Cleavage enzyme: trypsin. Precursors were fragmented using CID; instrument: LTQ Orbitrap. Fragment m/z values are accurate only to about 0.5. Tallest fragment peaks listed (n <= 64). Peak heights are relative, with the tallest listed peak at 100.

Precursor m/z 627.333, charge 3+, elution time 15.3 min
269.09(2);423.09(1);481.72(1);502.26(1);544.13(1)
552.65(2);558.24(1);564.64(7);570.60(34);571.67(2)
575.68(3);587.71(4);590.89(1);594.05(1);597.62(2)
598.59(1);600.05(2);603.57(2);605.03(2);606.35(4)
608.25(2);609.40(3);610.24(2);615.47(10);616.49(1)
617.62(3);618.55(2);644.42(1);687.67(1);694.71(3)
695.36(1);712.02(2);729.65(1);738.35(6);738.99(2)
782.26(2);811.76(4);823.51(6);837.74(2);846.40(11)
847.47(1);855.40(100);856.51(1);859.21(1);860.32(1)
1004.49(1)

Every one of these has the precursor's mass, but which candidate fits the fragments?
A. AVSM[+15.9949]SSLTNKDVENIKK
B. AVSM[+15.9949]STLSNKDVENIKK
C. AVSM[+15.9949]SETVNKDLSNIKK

B

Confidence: firm
Marked peaks: 587.71 -> y10++, 855.40 -> y15++, 570.60 -> y15+++, 575.68 -> b11++, 846.40 -> y15-H2O++